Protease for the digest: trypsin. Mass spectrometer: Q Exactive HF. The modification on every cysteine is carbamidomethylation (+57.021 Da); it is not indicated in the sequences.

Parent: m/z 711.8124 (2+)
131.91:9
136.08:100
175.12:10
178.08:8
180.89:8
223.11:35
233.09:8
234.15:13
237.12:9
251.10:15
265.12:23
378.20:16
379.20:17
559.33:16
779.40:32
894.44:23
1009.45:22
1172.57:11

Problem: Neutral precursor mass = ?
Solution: 1421.610 Da, found by subtracting 1.00728 from the m/z and multiplying the difference by 2.

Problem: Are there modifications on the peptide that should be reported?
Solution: The answer is no.

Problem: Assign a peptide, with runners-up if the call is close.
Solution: YSYDDGYALAER (99%)

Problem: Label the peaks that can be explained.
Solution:
  136.08 immonium Y
  223.11 a(2)
  779.40 y(7)
  894.44 y(8)
  1009.45 y(9)
  559.33 y(5)
  251.10 b(2)
  175.12 y(1)
  233.09 b(2)-H2O

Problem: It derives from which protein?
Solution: Catabolite control protein A (ccpA, A0A0H2ZQ65, Streptococcus pneumoniae), residues 224 to 235.

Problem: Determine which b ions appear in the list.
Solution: b2.